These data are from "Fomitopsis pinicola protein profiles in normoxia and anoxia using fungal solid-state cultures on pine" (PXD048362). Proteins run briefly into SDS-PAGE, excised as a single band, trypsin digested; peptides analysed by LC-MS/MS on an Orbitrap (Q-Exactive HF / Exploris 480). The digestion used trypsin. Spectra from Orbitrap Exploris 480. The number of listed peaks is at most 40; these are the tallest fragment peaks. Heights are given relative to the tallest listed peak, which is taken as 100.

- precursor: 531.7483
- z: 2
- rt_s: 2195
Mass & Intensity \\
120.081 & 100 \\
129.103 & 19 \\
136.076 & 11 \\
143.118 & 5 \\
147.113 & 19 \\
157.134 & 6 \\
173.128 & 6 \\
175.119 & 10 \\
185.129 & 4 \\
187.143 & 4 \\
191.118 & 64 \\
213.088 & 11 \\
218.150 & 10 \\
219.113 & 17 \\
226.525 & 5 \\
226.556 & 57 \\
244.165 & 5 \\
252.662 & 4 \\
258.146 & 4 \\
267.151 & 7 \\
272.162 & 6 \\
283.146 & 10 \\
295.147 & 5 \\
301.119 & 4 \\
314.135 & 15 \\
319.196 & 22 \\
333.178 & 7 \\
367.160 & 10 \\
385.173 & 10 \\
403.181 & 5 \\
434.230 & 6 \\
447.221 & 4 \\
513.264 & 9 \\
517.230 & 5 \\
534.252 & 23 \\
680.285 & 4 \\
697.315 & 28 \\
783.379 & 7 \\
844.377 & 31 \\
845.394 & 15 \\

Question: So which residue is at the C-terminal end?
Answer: Lysine [K].

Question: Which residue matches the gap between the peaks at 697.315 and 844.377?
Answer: With a residue mass of 147.068, phenylalanine (F) matches the gap of 147.062.

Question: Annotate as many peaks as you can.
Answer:
- 147.113: y1 +K
- 333.178: y3 +GE
- 447.221: y4 +N
- 534.252: y5 +S
- 697.315: y6 +Y
- 844.377: y7 +F
- 219.113: b2 +AF
- 129.103: y1-18
- 258.146: y2-18
- 517.230: y5-17
- 680.285: y6-17
- 191.118: a2
- 267.151: int FF-28
- 295.147: int FF
- 120.081: immonium F
- 136.076: immonium Y

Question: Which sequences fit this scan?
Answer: AFFYSNGEK (99%)

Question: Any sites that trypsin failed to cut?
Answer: The peptide contains none.

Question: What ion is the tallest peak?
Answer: The peak at m/z 120.081 comes from immonium F, that is, the immonium ion of phenylalanine.

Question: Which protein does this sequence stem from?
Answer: Pkinase-domain-containing protein (DAEQUDRAFT_729977, A0A165N9U8, Daedalea quercina), residues 100 to 108 (not unique: other genes encoding it, 1).

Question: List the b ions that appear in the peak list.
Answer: b2.